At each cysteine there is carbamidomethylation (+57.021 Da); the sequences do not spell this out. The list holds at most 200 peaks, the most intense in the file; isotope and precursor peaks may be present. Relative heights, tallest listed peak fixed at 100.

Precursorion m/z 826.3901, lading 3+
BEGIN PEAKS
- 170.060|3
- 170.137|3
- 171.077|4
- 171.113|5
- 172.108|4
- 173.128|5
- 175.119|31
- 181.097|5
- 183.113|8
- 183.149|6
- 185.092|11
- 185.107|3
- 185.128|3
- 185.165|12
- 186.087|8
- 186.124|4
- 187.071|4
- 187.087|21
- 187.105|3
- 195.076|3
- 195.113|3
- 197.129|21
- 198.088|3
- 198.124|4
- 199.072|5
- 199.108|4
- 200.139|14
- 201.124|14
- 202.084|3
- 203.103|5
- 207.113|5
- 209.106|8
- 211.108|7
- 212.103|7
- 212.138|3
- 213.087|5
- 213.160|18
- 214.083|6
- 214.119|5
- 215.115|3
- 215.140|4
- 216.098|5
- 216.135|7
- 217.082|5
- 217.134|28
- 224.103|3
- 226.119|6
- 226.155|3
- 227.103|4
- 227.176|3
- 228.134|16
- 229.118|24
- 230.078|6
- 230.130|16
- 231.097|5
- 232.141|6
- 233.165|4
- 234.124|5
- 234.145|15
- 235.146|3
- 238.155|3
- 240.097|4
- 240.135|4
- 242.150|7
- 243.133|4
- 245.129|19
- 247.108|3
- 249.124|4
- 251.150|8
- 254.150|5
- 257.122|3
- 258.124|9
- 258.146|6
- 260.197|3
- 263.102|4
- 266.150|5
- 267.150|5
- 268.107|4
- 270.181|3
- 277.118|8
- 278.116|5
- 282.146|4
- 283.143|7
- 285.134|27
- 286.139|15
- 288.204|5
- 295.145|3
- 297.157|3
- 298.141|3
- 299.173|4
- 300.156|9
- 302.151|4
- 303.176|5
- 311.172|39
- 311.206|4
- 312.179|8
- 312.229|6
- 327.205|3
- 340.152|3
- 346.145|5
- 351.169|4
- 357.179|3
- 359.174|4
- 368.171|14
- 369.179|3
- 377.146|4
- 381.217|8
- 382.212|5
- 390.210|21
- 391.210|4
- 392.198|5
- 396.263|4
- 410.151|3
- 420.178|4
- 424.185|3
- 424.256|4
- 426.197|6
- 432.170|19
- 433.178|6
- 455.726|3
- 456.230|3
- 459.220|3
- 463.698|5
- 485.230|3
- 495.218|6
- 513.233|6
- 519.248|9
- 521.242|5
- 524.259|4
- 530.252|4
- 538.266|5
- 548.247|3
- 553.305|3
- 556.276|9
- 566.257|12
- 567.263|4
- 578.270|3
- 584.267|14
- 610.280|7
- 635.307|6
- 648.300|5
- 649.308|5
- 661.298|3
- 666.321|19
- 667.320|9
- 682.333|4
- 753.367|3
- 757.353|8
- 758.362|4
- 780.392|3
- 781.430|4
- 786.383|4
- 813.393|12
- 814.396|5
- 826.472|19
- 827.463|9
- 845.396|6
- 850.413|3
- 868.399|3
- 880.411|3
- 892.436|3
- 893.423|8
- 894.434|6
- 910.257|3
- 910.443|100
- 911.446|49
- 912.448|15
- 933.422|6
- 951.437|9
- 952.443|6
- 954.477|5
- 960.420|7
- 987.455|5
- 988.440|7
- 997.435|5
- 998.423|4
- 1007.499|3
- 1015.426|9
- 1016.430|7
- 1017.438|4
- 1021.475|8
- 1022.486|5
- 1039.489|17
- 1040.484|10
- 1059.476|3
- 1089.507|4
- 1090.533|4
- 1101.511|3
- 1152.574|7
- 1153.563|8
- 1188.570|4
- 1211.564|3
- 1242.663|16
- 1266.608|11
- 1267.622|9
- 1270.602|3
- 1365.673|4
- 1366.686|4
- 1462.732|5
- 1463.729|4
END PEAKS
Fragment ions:
| m/z | ion |
|---|---|
| 175.119 | y1 |
| 232.141 | y2 |
| 303.176 | y3 |
| 390.210 | y4 |
| 519.248 | y5 |
| 666.321 | y6 |
| 813.393 | y7 |
| 910.443 | y8 |
| 455.726 | y8^2 |
| 1039.489 | y9 |
| 1152.574 | y10 |
| 1266.608 | y11 |
| 1365.673 | y12 |
| 1462.732 | y13 |
| 285.134 | b2 |
| 432.170 | b3 |
| 1015.426 | b10 |
| 1211.564 | b12 |
| 215.115 | y2-NH3 |
| 648.300 | y6-H2O |
| 892.436 | y8-H2O |
| 893.423 | y8-NH3 |
| 1021.475 | y9-H2O |
| 368.171 | b3-CH4SO |
| 649.308 | b6-CH4SO |
| 420.178 | b8-H2O^2 |
| 463.698 | b9-H2O^2 |
| 951.437 | b10-CH4SO |
| 997.435 | b10-H2O |
| 198.088 | internal GSA-H2O |
| 216.098 | internal GSA |
| 282.146 | internal PPS |
| 311.172 | internal PVN |
| 327.205 | internal VNL |
| 357.179 | internal NLE |
| 369.179 | internal PPSS |
| 392.198 | internal PFF |
| 424.185 | internal FFE |
| 424.256 | internal PVNL |
| 426.197 | internal PPSSG |
| 513.233 | internal PPSSGS |
| 521.242 | internal EPFF |
| 391.210 | y4 13C |
| 456.230 | y8^2 13C |
| 667.320 | y6 13C |
| 814.396 | y7 13C |
| 894.434 | y8-NH3 13C |
| 911.446 | y8 13C |
| 912.448 | y8 13C2 |
| 952.443 | b10-CH4SO 13C |
| 1016.430 | b10 13C |
| 1017.438 | b10 13C2 |
| 1022.486 | y9-H2O 13C |
| 1040.484 | y9 13C |
| 1267.622 | y11 13C |
| 1366.686 | y12 13C |
| 1463.729 | y13 13C |
Sequences that fit:
1. FHM(+15.99)PPSSGSAPVNLEPFFESAGR (prob. 98%)
Modified residues: oxidation on M3; Formula: C111H161N29O34S; Mass error: +0.1 ppm; Bonds covered: 15 of 22; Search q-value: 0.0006; Neutral mass: 2476.148 Da; Termini: one end was not made by the enzyme; Order not shown by the fragments: F1-H2, P4-A10

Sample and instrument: The digesting enzyme was trypsin. Fragmentation technique: HCD.